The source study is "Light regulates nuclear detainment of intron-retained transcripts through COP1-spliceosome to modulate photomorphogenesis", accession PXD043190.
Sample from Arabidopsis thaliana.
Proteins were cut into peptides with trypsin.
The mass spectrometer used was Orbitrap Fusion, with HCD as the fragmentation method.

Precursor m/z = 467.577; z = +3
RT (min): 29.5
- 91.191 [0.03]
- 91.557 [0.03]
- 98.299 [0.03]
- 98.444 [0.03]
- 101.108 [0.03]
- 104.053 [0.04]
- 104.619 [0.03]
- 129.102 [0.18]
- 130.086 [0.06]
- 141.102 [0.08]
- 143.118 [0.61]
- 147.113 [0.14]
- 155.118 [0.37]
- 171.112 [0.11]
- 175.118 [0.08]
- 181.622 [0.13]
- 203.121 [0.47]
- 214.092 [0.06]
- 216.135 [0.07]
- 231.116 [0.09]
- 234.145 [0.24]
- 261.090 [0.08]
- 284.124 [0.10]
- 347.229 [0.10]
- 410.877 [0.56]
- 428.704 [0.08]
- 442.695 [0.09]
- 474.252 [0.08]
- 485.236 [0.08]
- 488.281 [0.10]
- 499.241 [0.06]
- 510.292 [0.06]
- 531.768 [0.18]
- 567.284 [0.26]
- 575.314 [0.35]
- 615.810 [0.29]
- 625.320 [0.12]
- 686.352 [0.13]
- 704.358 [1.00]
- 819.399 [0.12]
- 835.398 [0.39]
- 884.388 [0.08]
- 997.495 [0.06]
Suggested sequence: GLPADKGHDYLSK (99%)
Theoretical neutral mass: 1399.7096 Da; Share of listed intensity explained: 45%; Bonds covered: 10 of 12; Observed mass: 1399.709 Da; Order not fixed by the main ion series: G1-L2, G7-H8
Marked peaks: imm K at 101.11 | y1-H2O at 129.10 | y1-NH3 at 130.09 | a2 at 143.12 | y1 at 147.11 | b2 at 171.11 | y2-H2O at 216.14 | y2 at 234.15 | internal-PAD at 284.12 | y3 at 347.23 | y11(3+) at 410.88 | y8(2+) at 474.25 | y4 at 510.29 | y9(2+) at 531.77 | y10(2+) at 567.28 | y11(2+) at 615.81 | y5 at 625.32 | y7 at 819.40